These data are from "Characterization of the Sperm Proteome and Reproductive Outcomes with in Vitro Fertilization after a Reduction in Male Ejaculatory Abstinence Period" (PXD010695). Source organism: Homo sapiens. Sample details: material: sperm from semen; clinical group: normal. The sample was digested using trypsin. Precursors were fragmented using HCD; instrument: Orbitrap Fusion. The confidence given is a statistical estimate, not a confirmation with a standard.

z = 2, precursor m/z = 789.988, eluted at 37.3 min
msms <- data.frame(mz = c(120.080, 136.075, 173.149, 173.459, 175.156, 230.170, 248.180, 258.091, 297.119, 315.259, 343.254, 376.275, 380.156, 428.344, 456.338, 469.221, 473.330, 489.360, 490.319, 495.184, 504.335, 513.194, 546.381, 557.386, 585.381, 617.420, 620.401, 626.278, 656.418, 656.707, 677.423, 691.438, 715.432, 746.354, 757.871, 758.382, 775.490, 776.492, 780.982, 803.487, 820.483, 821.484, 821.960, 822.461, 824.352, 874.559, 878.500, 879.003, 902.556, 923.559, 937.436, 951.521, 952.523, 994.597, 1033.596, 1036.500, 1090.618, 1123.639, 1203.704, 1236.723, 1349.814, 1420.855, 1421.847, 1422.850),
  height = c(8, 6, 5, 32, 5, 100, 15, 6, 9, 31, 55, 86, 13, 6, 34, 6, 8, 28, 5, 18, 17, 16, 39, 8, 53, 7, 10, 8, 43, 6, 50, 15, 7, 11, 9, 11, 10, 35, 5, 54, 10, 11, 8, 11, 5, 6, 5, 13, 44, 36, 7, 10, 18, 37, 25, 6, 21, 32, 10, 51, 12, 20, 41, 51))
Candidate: [TMT6plex]-ILEAFVMGLK[TMT6plex], probability 99%
Mods: a TMT 6/10/11-plex tag on the N-terminus and a TMT 6/10/11-plex tag on K10 | Calculated monoisotopic mass: 1577.9621 Da | Matched intensity: 66% | Bonds covered: 9 of 9 | Order not fixed by the main ion series: none
Ion assignments: 230.170 is intact tag; 376.275 is y1; 343.254 is b1; 803.487 is b5; 585.381 is b3; 1236.723 is y9; 677.423 is y4; 902.556 is b6; 656.418 is b4; 546.381 is y3; 994.597 is y7; 923.559 is y6; 776.492 is y5; 456.338 is b2; 1123.639 is y8; 315.259 is a1; 489.360 is y2; 1033.596 is b7; 1090.618 is b8; 1203.704 is b9; 775.490 is a5; 557.386 is a3; 120.080 is immonium F; 428.344 is a2; 874.559 is a6; 780.982 is p-H2O^2